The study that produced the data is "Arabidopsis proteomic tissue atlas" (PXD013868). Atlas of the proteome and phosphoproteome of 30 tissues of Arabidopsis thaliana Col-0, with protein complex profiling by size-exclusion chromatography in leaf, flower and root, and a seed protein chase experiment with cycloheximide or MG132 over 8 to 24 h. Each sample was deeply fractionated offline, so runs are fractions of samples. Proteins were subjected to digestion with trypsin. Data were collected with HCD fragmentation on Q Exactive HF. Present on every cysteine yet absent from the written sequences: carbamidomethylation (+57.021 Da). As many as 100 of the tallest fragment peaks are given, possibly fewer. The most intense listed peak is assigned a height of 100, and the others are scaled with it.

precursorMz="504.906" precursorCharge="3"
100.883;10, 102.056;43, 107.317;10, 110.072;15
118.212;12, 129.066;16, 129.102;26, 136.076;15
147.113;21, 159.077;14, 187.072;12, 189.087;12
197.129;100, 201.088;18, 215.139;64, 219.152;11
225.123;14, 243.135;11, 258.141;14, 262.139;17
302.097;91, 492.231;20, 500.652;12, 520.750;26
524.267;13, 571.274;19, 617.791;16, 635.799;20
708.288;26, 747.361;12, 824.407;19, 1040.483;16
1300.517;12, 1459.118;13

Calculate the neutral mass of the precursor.
Neutral mass = 3 × (m/z − 1.00728) = 1511.696 Da.

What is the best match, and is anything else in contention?
EIETSEDGKTFEK (0.99)

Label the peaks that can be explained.
a1: 102.056
y1-H2O: 129.102
y1: 147.113
a2: 215.139
b2-H2O: 225.123
b2: 243.135
y2-H2O: 258.141
internal EDG: 302.097
y9^2+: 520.750
y4: 524.267
y10^2+: 571.274
y11^2+: 635.799
y7: 824.407
y9: 1040.483

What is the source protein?
Long chain acyl-CoA synthetase 9, chloroplastic (LACS9, Q9CAP8), residues 86 to 98 (other genes whose proteins hold it: 1).

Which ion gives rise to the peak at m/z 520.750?
For m/z 520.750, the assignment is y9^2+: the last 9 residues (SEDGKTFEK), charge 2+.

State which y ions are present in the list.
y1, y4, y7, y9, y10 and y11.